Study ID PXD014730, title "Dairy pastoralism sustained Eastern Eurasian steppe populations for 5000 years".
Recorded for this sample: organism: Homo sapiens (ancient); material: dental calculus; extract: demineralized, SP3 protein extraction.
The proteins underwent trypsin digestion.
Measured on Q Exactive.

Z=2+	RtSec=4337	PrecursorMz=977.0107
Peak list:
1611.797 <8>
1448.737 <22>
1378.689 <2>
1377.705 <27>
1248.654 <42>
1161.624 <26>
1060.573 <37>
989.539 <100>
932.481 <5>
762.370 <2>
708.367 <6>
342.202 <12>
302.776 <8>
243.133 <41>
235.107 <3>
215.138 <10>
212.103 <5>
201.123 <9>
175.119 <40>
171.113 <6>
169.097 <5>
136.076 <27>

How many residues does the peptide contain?
The peptide has 18 residues.

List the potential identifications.
LEVYAESTAPLAGLYAER (fairly high)

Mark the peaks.
y9	989.539
y12	1248.654
b2	243.133
y1	175.119
y10	1060.573
y13	1377.705
immonium Y	136.076
y11	1161.624
y14	1448.737
b3	342.202
a2	215.138
y15	1611.797
y6	708.367
int. GL	171.113
int. AP	169.097
int. YA	235.107
y7-17	762.370

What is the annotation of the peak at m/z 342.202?
m/z 342.202: b3, the first 3 residues (LEV), charge 1+.

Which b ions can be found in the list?
b2 and b3.

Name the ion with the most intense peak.
Identity of m/z 989.539: y9 - the last 9 residues (PLAGLYAER), charge 1+.